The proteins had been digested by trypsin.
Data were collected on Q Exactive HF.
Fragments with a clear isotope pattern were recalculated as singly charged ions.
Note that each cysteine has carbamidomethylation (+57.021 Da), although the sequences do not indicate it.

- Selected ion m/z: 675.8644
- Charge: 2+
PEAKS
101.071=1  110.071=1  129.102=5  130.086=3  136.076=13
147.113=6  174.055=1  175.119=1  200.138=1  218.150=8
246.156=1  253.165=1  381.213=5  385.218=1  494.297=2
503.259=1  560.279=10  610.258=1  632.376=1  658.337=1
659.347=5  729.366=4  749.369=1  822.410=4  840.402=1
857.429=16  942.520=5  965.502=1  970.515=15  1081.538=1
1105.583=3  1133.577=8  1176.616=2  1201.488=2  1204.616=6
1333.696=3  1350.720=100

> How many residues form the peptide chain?
Peptide length = 11 residues.

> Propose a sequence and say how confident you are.
  IRDCLAQLYAK (prob. 0.99)

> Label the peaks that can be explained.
{"precursor": 1350.720, "b7": 857.429, "b8": 970.515, "imm(Y)": 136.076, "b9": 1133.577, "y2": 218.150, "y1": 147.113, "b10": 1204.616, "a8": 942.520, "y3": 381.213, "y1-H2O": 129.102, "b6": 729.366, "y1-NH3": 130.086, "a9": 1105.583, "a10": 1176.616, "y4": 494.297, "y2-H2O": 200.138, "b5": 658.337, "y9": 1081.538, "imm(Q)": 101.071, "b7-NH3": 840.402, "b3": 385.218, "b2-NH3": 253.165}

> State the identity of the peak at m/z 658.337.
m/z 658.337 = b5; the first 5 residues (IRDCL), charge 1+.

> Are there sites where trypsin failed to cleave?
missed=1; after R2.